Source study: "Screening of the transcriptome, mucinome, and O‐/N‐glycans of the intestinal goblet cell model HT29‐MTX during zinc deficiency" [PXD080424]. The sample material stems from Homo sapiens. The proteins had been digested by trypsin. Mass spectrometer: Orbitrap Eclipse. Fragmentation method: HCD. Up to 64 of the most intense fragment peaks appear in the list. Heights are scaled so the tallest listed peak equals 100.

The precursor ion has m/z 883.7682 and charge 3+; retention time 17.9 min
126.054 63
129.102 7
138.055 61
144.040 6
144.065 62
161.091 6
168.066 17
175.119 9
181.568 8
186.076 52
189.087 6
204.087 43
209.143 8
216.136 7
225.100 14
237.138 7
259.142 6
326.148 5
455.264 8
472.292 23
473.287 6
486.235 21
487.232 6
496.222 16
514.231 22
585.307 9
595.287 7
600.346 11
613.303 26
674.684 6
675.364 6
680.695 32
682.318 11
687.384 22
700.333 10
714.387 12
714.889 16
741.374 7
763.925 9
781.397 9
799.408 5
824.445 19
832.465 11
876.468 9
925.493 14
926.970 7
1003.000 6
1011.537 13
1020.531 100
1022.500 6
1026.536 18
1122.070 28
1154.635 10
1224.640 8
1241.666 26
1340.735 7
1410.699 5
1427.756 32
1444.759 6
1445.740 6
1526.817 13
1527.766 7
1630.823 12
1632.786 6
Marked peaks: 1020.531 Y0(2+), 144.065 oxonium HexNAc fragment, 138.055 oxonium HexNAc fragment, 186.076 oxonium HexNAc-H2O, 204.087 oxonium HexNAc, 680.695 Y0(3+), 1427.756 y13, 1122.070 Y1(2+), 613.303 b6, 1241.666 y11, 472.292 y4, 687.384 y6, 514.231 b5, 486.235 a5, 824.445 y7, 1026.536 y9, 168.066 oxonium HexNAc-2H2O, 496.222 b5-H2O, 714.889 y13(2+) iso1, 925.493 y8, 225.100 internal SH, 1526.817 y14, 714.387 y13(2+), 600.346 y5, 682.318 b7-H2O, 700.333 b7, 1154.635 y10, 585.307 a6, 781.397 b8-H2O, 175.119 y1, 763.925 y14(2+), 455.264 y4-NH3, 1224.640 y11-NH3, 209.143 internal HV-CO, 216.136 internal SK, 237.138 internal HV, 1340.735 y12, 595.287 b6-H2O, 189.087 b2, 259.142 y2-NH3, 161.091 a2, 799.408 b8, 326.148 internal TSH
Possible sequences:
  TSTSHVSVSKTTHSQPVTR, carrying O-linked sugar of composition HexNAc3 (+609.238 Da) at an undetermined site (good, 90%)
Observed mass: 2648.283 Da